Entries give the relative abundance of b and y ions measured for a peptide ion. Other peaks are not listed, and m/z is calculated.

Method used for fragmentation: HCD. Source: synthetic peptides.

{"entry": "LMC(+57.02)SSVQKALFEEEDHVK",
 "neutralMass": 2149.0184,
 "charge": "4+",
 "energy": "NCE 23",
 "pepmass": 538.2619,
 "mzs": [147.113, 245.132, 246.181, 314.158, 378.680, 383.240, 405.162, 443.201, 498.267, 503.246, 516.735, 553.618, 559.788, 573.277, 582.628, 608.796, 627.310, 633.323, 635.972, 672.843, 736.873, 756.352, 762.365, 786.407, 829.923, 873.439, 885.395, 953.454, 1032.463, 1118.570],
 "intensities": [4, 8, 1, 1, 2, 1, 2, 1, 2, 1, 1, 1, 2, 2, 6, 1, 4, 2, 100, 4, 1, 4, 1, 2, 5, 5, 2, 1, 2, 1],
 "ann": ["y1", "b2", "y2", "y5^2+", "y6^2+", "y3", "b3", "y7^2+", "y4", "b9^2+", "y8^2+", "y14^3+", "b10^2+", "y9^2+", "y15^3+", "y10^2+", "y5", "b11^2+", "y16^3+", "y11^2+", "y12^2+", "y6", "b13^2+", "y13^2+", "y14^2+", "y15^2+", "y7", "y16^2+", "y8", "b10"]}

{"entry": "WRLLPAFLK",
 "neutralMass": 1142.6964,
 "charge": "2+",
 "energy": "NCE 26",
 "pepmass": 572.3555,
 "mzs": [147.113, 260.197, 343.188, 369.227, 407.265, 442.761, 499.303, 569.356, 575.355, 688.439, 737.446, 801.523, 884.514, 997.598],
 "intensities": [49, 38, 7, 3, 8, 21, 11, 18, 14, 3, 30, 9, 100, 82],
 "ann": ["y1", "y2", "b2", "b6^2+", "y3", "b7^2+", "b8^2+", "b4", "y5", "y6", "b6", "y7", "b7", "b8"]}

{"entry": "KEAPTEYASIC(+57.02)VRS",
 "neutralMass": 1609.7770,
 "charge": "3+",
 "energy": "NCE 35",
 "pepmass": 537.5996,
 "mzs": [106.050, 258.145, 261.129, 262.151, 317.671, 328.666, 329.182, 361.219, 396.705, 410.198, 426.235, 445.716, 478.237, 489.232, 521.250, 527.282, 634.334, 656.325, 721.366, 792.403, 819.388, 890.425, 955.467, 977.457],
 "intensities": [15, 3, 6, 9, 8, 1, 15, 18, 3, 5, 2, 1, 1, 2, 100, 10, 40, 83, 90, 35, 26, 7, 6, 5],
 "ann": ["y1", "b2", "y4^2+", "y2", "y5^2+", "b6^2+", "b3", "y3", "y7^2+", "b7^2+", "b4", "b8^2+", "y8^2+", "b9^2+", "y4", "b5", "y5", "b6", "y6", "y7", "b7", "b8", "y8", "b9"]}

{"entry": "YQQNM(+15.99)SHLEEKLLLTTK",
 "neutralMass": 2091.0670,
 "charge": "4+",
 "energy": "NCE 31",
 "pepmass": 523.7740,
 "mzs": [147.113, 248.160, 292.129, 344.734, 349.208, 462.292, 471.277, 473.303, 558.303, 575.376, 594.366, 600.989, 643.675, 662.895, 688.460, 706.411, 779.929, 836.951],
 "intensities": [70, 36, 86, 8, 34, 72, 12, 14, 13, 100, 26, 61, 10, 30, 67, 26, 10, 25],
 "ann": ["y1", "y2", "b2", "y6^2+", "y3", "y4", "y12^3+", "y8^2+", "y14^3+", "y5", "y10^2+", "y15^3+", "y16^3+", "y11^2+", "y6", "y12^2+", "y13^2+", "y14^2+"]}

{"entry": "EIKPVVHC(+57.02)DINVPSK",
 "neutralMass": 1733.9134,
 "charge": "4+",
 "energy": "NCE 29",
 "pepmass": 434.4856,
 "mzs": [147.113, 166.102, 234.145, 243.134, 331.198, 430.266, 539.771, 544.309, 596.313, 653.335],
 "intensities": [52, 11, 32, 22, 100, 7, 30, 9, 14, 23],
 "ann": ["y1", "y3^2+", "y2", "b2", "y3", "y4", "b9^2+", "y5", "b10^2+", "b11^2+"]}

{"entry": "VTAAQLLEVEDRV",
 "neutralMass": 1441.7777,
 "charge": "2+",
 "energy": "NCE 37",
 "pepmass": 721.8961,
 "mzs": [118.086, 201.123, 272.160, 274.187, 343.198, 389.214, 430.230, 471.256, 518.257, 584.340, 617.325, 746.368, 859.452, 972.536, 1054.578, 1100.595, 1171.632, 1242.669, 1343.717],
 "intensities": [1, 33, 18, 69, 21, 38, 1, 9, 35, 5, 49, 65, 100, 73, 1, 37, 28, 28, 6],
 "ann": ["y1", "b2", "b3", "y2", "b4", "y3", "y7^2+", "b5", "y4", "b6", "y5", "y6", "y7", "y8", "b10", "y9", "y10", "y11", "y12"]}

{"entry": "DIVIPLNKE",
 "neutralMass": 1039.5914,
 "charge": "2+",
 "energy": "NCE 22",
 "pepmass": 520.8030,
 "mzs": [148.060, 229.118, 276.155, 300.671, 328.187, 357.213, 390.198, 406.747, 441.271, 447.276, 463.289, 503.282, 538.324, 600.335, 651.408, 713.419, 765.451, 812.488, 893.545],
 "intensities": [2, 54, 2, 10, 89, 2, 3, 4, 22, 1, 1, 1, 1, 100, 1, 28, 1, 29, 1],
 "ann": ["y1", "b2", "y2", "y5^2+", "b3", "y6^2+", "y3", "y7^2+", "b4", "b8^2+", "y8^2+", "y4", "b5", "y5", "b6", "y6", "b7", "y7", "b8"]}

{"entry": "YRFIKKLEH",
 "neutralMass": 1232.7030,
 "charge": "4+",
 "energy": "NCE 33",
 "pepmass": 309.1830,
 "mzs": [156.077, 285.119, 320.172, 357.554, 398.203, 467.240, 526.298, 654.393],
 "intensities": [100, 21, 23, 4, 12, 8, 13, 7],
 "ann": ["y1", "y2", "b2", "y8^3+", "y3", "b3", "y4", "y5"]}

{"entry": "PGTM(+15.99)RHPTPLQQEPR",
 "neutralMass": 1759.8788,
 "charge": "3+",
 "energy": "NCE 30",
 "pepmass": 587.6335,
 "mzs": [155.081, 175.119, 272.172, 348.666, 397.192, 401.214, 434.238, 447.716, 529.273, 533.288, 552.785, 657.331, 680.843, 696.325, 745.364, 770.416, 832.420, 867.468, 894.425, 1065.569],
 "intensities": [4, 18, 54, 16, 11, 4, 44, 42, 4, 7, 5, 23, 4, 32, 35, 13, 22, 100, 5, 7],
 "ann": ["b2", "y1", "y2", "b6^2+", "b7^2+", "y3", "y7^2+", "b8^2+", "y4", "y9^2+", "b10^2+", "y5", "b12^2+", "b6", "b13^2+", "y6", "y14^2+", "y7", "b8", "y9"]}

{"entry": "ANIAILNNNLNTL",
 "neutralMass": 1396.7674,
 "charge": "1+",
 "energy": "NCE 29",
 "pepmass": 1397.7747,
 "mzs": [186.087, 233.150, 299.171, 347.193, 370.208, 460.277, 483.293, 574.320, 596.377, 688.362, 710.420, 802.405, 824.462, 915.489, 938.505, 1028.573, 1051.589, 1099.611, 1165.632, 1266.680],
 "intensities": [11, 1, 48, 3, 100, 3, 91, 4, 36, 7, 16, 14, 23, 21, 25, 5, 40, 2, 6, 7],
 "ann": ["b2", "y2", "b3", "y3", "b4", "y4", "b5", "y5", "b6", "y6", "b7", "y7", "b8", "y8", "b9", "y9", "b10", "y10", "b11", "b12"]}